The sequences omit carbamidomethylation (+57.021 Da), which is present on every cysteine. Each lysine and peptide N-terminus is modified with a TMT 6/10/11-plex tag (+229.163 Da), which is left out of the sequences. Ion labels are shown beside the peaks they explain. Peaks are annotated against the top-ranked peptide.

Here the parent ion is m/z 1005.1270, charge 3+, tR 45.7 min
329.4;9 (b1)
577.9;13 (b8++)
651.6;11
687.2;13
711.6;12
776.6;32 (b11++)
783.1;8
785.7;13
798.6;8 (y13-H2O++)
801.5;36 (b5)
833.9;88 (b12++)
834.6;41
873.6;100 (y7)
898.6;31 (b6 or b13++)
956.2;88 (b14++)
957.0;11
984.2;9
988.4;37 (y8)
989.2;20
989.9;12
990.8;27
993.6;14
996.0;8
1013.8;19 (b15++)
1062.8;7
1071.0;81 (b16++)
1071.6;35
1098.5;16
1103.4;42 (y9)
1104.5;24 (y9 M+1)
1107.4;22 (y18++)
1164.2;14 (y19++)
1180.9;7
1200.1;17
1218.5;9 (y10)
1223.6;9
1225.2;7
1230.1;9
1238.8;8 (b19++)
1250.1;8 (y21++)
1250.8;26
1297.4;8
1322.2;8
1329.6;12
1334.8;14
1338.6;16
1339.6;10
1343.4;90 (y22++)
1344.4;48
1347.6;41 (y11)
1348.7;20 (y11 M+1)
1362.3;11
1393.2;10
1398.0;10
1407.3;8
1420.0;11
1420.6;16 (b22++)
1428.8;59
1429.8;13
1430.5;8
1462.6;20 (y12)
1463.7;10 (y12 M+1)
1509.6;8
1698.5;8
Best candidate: VWTANPQQFVEDEDDDTFSYTVR with a sodium ion in place of a proton (+21.982 Da) (unlocalised)
Match probability: 90%
Source protein: Importin-9 (IPO9, Q96P70)
Location: 377-399
Protein's organism: Homo sapiens
Precursor neutral mass: 3012.359 Da

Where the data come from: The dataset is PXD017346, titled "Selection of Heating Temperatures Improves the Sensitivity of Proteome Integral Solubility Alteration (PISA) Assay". Sample from Homo sapiens. Experimental condition: material: cell line lysate. Digestion of the proteins employed trypsin. Spectra from Orbitrap Fusion, fragmentation method CID. MS2 resolution: low (0.5 m/z tolerance).